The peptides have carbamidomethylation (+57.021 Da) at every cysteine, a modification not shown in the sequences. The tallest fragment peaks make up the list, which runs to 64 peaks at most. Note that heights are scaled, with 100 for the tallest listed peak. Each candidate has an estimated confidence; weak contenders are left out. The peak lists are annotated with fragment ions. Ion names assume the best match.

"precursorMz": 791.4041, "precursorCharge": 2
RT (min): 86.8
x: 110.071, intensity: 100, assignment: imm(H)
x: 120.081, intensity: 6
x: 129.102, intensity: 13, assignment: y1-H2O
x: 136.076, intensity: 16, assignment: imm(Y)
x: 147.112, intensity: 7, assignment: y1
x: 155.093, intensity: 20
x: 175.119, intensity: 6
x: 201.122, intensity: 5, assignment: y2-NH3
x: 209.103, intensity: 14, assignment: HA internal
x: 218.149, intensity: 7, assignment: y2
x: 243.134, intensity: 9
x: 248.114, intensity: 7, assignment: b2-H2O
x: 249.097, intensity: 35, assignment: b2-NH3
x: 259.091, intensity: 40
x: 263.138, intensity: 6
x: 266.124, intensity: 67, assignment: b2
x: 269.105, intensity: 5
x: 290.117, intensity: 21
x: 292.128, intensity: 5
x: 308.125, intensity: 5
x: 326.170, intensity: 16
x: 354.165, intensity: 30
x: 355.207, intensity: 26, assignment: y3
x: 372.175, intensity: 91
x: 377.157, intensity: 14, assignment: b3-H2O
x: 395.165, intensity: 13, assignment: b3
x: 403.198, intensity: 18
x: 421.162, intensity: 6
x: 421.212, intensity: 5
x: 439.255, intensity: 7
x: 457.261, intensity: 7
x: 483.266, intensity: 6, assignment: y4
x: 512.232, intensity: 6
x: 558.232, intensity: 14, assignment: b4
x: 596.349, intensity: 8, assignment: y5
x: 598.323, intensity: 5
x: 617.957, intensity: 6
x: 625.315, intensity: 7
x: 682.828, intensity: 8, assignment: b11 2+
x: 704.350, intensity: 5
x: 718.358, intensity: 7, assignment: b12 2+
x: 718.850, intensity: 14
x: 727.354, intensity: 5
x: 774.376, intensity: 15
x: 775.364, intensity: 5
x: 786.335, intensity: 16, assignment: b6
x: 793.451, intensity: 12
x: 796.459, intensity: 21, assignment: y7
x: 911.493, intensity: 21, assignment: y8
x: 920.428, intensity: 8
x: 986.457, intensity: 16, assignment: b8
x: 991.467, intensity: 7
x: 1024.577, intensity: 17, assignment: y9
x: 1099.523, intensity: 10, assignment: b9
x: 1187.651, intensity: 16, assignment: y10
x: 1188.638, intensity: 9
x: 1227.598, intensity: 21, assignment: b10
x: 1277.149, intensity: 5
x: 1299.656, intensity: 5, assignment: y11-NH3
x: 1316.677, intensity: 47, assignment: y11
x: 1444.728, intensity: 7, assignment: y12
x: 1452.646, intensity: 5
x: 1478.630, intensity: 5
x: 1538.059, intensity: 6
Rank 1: HQEYLN[Deamidated]SILQHAK
Estimated confidence: 0.99
Mods: deamidation on N6; Backbone bonds with an ion: 11 of 12

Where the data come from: Species: Homo sapiens. Sample details: strain: K562; treatment: none (nuclear proteome); extract: nuclear extract, FASP digest; method: label-free, SAX fractionation; fraction: SAX pH 6. The sample was digested using trypsin. The spectra were recorded with HCD fragmentation.